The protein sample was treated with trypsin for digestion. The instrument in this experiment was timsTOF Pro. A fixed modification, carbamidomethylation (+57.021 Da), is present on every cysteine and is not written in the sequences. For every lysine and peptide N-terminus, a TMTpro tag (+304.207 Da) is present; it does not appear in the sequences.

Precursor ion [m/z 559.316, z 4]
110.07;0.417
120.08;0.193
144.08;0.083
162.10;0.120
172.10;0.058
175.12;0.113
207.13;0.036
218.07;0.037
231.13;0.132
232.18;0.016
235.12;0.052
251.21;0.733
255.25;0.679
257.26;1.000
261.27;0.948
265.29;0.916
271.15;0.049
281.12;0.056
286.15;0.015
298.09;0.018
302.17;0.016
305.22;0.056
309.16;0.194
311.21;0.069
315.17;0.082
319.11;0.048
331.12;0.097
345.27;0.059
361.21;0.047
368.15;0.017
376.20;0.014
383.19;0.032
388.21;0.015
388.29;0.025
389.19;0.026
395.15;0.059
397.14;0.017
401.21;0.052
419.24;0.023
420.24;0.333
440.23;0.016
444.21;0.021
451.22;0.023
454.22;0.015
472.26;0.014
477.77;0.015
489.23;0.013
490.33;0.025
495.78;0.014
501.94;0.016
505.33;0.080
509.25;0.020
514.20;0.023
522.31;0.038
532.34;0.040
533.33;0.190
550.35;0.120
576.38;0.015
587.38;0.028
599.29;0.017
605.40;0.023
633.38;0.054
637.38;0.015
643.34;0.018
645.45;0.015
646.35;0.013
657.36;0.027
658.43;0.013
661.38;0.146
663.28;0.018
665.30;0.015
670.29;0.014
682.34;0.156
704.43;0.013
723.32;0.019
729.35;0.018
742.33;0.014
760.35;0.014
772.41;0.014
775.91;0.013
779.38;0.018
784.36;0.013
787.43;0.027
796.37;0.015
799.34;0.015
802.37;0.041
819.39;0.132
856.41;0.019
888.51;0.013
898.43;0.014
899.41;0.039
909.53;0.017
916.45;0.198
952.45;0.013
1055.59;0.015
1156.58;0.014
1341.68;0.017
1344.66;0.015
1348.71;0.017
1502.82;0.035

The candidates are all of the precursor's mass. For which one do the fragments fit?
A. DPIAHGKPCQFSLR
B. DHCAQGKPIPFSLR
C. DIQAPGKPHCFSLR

C fits best. The b and y ion matches total 4 for A, 4 for B and 10 for C.

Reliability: 99%
Identified fragments: 110.07 is imm H, 175.12 is y1, 305.22 is cleaved tag, 395.15 is int. PHC, 420.24 is b1, 505.33 is a2, 522.31 is y4, 533.33 is b2, 661.38 is b3, 665.30 is y5-NH3, 682.34 is y5, 742.33 is int. PHCFSL, 787.43 is y11^2+, 802.37 is y6-NH3, 819.39 is y6, 898.43 is y7-H2O, 899.41 is y7-NH3, 916.45 is y7, 1502.82 is y10